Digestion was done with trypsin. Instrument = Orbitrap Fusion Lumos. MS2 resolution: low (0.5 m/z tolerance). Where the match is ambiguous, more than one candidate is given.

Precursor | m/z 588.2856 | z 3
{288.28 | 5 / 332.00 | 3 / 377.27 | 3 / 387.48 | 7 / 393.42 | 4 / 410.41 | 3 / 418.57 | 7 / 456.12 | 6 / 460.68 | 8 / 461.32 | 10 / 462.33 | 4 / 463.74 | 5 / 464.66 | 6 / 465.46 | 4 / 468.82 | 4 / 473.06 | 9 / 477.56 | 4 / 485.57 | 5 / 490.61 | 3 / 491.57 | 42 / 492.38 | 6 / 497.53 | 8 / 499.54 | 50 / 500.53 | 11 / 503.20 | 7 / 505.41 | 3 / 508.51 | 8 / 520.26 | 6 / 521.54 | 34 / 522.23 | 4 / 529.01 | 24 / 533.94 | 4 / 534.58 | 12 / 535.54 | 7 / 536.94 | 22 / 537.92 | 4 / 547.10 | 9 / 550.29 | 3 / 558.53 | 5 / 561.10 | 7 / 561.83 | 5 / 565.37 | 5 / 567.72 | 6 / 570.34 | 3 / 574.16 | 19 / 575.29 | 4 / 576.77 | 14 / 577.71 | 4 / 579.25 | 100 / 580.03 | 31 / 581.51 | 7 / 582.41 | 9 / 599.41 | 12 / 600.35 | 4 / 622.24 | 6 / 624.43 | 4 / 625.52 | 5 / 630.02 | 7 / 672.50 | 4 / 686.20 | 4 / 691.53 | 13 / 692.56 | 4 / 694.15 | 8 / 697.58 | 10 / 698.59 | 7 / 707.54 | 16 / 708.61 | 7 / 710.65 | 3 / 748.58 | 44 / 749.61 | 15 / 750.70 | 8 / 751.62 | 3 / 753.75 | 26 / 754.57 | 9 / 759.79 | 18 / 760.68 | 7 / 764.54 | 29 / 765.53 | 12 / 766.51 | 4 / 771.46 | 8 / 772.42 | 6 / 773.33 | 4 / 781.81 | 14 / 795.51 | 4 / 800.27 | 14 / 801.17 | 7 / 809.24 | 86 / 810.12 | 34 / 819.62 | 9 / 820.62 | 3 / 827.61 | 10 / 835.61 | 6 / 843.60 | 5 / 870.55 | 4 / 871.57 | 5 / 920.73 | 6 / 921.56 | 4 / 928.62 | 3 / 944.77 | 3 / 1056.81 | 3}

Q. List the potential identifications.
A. HNM(+15.99)LSPFTAGWQMVK
Probability correct: 95%
Alternatives: HNMLSPFTAGWQM(+15.99)VK, 5%
Same sequence; the site is what is uncertain.

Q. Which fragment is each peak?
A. y3 377.27, y4 505.41, y5 691.53, y6 748.58, y7 819.62, y8 920.73, y8 2+ 460.68, y9 2+ 534.58, b5 599.41, b7 843.60, b8 2+ 473.06, b9 2+ 508.51, b10 2+ 536.94, b12 2+ 694.15, b13 2+ 759.79, b14 2+ 809.24, y10-H2O 2+ 574.16, b9-H2O 2+ 499.54, b14-H2O 2+ 800.27, b5 M+1 600.35, y5 M+1 692.56, y6 M+1 749.61, y7 M+1 820.62, y8 M+1 921.56